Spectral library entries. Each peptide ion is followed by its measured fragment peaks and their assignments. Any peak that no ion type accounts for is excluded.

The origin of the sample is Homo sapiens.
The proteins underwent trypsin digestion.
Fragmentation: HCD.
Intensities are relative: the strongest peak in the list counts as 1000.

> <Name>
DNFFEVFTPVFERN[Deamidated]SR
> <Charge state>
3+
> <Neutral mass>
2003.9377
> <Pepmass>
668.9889
102.056 <37> = E immonium
120.081 <589> = F immonium
175.119 <65> = y1
202.082 <163> = a2
212.067 <46> = b2-H2O
213.051 <133> = b2-NH3
230.077 <1000> = b2
249.124 <41> = internal FT
262.151 <856> = y2
277.119 <55> = internal FE
295.146 <56> = internal FF
376.186 <48> = internal FEV
377.144 <302> = b3
503.263 <62> = y8^2
553.782 <69> = y9^2
627.320 <151> = y10^2
676.853 <181> = y11^2
732.367 <45> = y12-H2O^2
741.368 <376> = y12^2
814.901 <232> = b13^2
888.445 <61> = y14^2
Match confidence: 0.99

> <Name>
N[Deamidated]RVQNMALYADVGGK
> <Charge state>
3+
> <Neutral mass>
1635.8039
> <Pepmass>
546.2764
101.072 <83> = Q immonium
104.053 <378> = M immonium
129.103 <462> = y1-H2O
130.087 <271> = y1-NH3
136.076 <1000> = Y immonium
147.113 <381> = y1
186.124 <73> = y2-H2O
187.108 <105> = y2-NH3
204.135 <212> = y2
261.156 <555> = y3
272.136 <61> = b2
286.141 <88> = internal ADV
298.644 <89> = b5-NH3^2
307.156 <105> = b5^2
350.133 <155> = internal YAD
360.225 <487> = y4
372.677 <135> = b6^2
399.680 <71> = b7-NH3^2
475.253 <248> = y5
499.264 <132> = b4
585.311 <92> = a5
613.305 <786> = b5
709.353 <653> = y7
716.352 <123> = a6
744.346 <333> = b6
787.389 <128> = a7
798.357 <62> = b7-NH3
815.384 <496> = b7
822.437 <337> = y8
893.476 <123> = y9
928.471 <156> = b8
Match confidence: 0.90
Competing matches: NRVQ[Deamidated]NMALYADVGGK (prob. 0.05)

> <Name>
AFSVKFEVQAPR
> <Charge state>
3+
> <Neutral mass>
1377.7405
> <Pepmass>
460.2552
101.071 <60> = Q immonium
102.055 <94> = E immonium
112.087 <21> = R-NH3 immonium
120.081 <1000> = F immonium
158.092 <28> = y1-NH3
175.119 <180> = y1
191.118 <353> = a2
219.112 <75> = b2
255.145 <86> = y2-NH3
272.171 <109> = y2
343.208 <78> = y3
453.257 <36> = y4-H2O
454.235 <39> = y4-NH3
471.267 <122> = y4
479.258 <35> = y8-NH3^2
487.774 <64> = y8^2
570.334 <124> = y5
681.367 <27> = y6-H2O
682.356 <37> = y6-NH3
699.377 <176> = y6
829.424 <29> = y7-NH3
846.446 <320> = y7
974.540 <83> = y8
Match confidence: 0.99

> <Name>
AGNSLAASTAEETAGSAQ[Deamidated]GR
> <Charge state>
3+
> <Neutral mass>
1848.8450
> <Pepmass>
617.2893
101.071 <809> = a2
102.055 <618> = E immonium
129.066 <307> = b2
158.092 <253> = y1-NH3
175.119 <827> = y1
232.141 <214> = y2
258.109 <150> = internal AQ[Deamidated]G
330.136 <138> = b4
361.182 <123> = y3
432.221 <138> = y4
519.251 <240> = y5
576.273 <1000> = y6
647.310 <542> = y7
748.355 <263> = y8
756.346 <127> = b9-NH3
773.373 <170> = b9
844.414 <155> = b10
845.412 <168> = b10 13C
877.395 <213> = y9
1006.446 <146> = y10
Match confidence: 0.99